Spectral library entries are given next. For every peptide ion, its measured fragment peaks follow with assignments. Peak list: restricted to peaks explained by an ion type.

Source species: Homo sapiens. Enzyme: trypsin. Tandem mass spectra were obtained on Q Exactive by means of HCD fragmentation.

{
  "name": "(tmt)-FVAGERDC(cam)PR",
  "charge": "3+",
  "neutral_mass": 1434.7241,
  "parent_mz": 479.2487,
  "data": [[120.081, 13, "imm(F)"], [158.092, 7, "y1-NH3"], [175.119, 22, "y1"], [230.170, 100, "whole tag"], [255.145, 7, "y2-NH3"], [272.169, 10, "y2"], [349.244, 3, "a1"], [352.168, 3, "y5²⁺"], [377.239, 20, "b1"], [414.192, 2, "y3-H2O"], [432.202, 25, "y3"], [476.306, 18, "b2"], [502.771, 9, "b7²⁺"], [530.253, 7, "y9²⁺"], [547.229, 7, "y4"], [547.345, 9, "b3"], [582.786, 6, "b8²⁺"], [604.363, 9, "b4"], [686.299, 5, "y5-NH3"], [733.408, 5, "b5"], [815.346, 2, "y6-NH3"], [872.370, 8, "y7-NH3"], [943.405, 9, "y8-NH3"], [1042.477, 4, "y9-NH3"]]
}
Match probability: 99%

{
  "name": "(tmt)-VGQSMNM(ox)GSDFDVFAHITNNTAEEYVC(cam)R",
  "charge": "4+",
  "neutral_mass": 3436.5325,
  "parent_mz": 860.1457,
  "data": [[120.081, 44, "imm(F)"], [136.076, 21, "imm(Y)"], [175.119, 22, "y1"], [181.108, 4, "int AH-CO"], [198.088, 6, "int QS-H2O"], [209.104, 7, "int AH"], [216.098, 6, "int QS"], [223.155, 14, "int HI-CO"], [230.170, 39, "whole tag"], [251.150, 15, "int HI"], [263.103, 5, "int DF"], [301.243, 7, "a1"], [318.123, 14, "y2-NH3"], [322.187, 4, "int AHI"], [329.239, 14, "b1"], [335.149, 6, "y2"], [356.171, 4, "int FAH"], [378.129, 7, "int DFD"], [386.260, 6, "b2"], [434.219, 7, "y3"], [514.318, 39, "b3"], [573.357, 6, "a4"], [583.339, 13, "b4-H2O"], [597.281, 29, "y4"], [601.352, 42, "b4"], [704.396, 12, "a5"], [708.310, 17, "y5-H2O"], [732.390, 33, "b5"], [846.434, 31, "b6"], [855.367, 18, "y6"], [926.405, 40, "y7"], [929.475, 5, "b7-CH4SO"], [1027.448, 22, "y8"], [1141.492, 17, "y9"], [1238.511, 11, "y10-NH3"], [1255.535, 38, "y10"], [1339.554, 28, "y11-NH3"], [1356.584, 100, "y11"], [1452.642, 4, "y12-NH3"], [1469.668, 29, "y12"], [1606.734, 6, "y13"]]
}
Match probability: 90%

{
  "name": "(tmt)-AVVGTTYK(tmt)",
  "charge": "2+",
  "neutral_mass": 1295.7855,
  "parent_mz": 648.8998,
  "data": [[136.076, 3, "imm(Y)"], [230.170, 100, "whole tag"], [273.212, 11, "a1"], [301.208, 34, "b1"], [372.281, 9, "a2"], [376.276, 68, "y1"], [400.276, 40, "b2"], [471.348, 4, "a3"], [499.344, 15, "b3"], [539.340, 15, "y2"], [556.365, 25, "b4"], [640.385, 4, "y3"], [657.411, 4, "b5"], [740.446, 4, "b6-H2O"], [741.437, 3, "y4"], [758.464, 3, "b6"], [798.459, 22, "y5"], [897.527, 12, "y6"], [996.591, 5, "y7"]]
}
Match probability: 99%